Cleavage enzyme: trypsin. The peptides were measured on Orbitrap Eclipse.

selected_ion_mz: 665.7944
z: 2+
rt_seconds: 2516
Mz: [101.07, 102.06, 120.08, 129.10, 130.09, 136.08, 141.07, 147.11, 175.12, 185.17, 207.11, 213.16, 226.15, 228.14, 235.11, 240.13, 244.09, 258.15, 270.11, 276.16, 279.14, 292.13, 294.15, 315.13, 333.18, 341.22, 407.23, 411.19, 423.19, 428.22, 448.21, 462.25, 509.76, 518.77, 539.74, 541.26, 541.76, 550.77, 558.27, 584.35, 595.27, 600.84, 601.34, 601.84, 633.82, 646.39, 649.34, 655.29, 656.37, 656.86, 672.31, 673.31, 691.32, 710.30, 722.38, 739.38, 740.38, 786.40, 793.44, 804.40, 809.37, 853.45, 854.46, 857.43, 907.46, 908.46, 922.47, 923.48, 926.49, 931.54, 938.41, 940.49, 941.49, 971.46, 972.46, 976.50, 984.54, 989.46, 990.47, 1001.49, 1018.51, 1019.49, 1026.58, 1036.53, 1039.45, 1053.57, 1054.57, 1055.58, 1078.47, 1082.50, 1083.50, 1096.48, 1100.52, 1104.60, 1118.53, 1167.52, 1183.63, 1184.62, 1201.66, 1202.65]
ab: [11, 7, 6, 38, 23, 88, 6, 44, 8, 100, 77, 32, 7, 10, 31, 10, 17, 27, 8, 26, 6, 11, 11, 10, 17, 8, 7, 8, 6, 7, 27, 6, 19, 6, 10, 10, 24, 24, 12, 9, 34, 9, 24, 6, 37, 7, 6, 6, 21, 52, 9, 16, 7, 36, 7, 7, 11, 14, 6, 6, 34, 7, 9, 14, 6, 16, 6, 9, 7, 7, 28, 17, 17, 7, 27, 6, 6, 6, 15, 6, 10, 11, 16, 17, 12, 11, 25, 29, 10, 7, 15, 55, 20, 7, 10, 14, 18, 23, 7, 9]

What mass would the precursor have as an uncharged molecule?
Subtract 1.00728 from the m/z and multiply the result by 2: 1329.574 Da.

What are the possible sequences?
1. YAGTEVDFN(deam)GEK (confidence 99%)

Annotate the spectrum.
- immonium E, 102.06
- immonium F, 120.08
- y1-H2O, 129.10
- y1-NH3, 130.09
- immonium Y, 136.08
- y1, 147.11
- a2, 207.11
- b2, 235.11
- y2-H2O, 258.15
- y2, 276.16
- b3, 292.13
- y3, 333.18
- y4, 448.21
- y10-H2O 2+, 539.74
- y5, 595.27
- y6, 710.30
- y7, 809.37
- y8, 938.41
- y9, 1039.45
- y10-H2O, 1078.47
- y10, 1096.48
- y11, 1167.52